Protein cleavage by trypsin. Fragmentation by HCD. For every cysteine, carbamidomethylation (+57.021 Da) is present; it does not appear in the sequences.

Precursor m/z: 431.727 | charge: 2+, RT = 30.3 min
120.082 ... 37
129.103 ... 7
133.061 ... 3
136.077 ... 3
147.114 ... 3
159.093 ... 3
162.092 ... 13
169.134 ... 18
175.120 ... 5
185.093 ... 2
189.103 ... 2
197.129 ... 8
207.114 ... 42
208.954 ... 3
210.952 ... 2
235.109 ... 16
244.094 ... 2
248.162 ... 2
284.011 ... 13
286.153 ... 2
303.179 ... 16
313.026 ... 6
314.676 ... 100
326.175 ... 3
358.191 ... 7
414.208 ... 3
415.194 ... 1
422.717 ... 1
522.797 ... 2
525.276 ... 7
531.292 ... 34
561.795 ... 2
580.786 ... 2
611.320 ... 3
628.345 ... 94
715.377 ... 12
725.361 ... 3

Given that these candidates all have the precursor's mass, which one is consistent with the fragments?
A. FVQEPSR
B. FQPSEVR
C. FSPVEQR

The answer is C. Matched b and y fragment ions: 3 for A, 3 for B and 8 for C.

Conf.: confident, 99%
Fragment ions: imm F (120.082), PV-CO internal (169.134), y1 (175.120), SP internal (185.093), PV internal (197.129), a2 (207.114), b2 (235.109), y2-NH3 (286.153), y2 (303.179), y5++ (314.676), PVE internal (326.175), y6++ (358.191), y3-H2O (414.208), y3-NH3 (415.194), prec-H2O++ (422.717), y4 (531.292), y5-NH3 (611.320), y5 (628.345), y6 (715.377)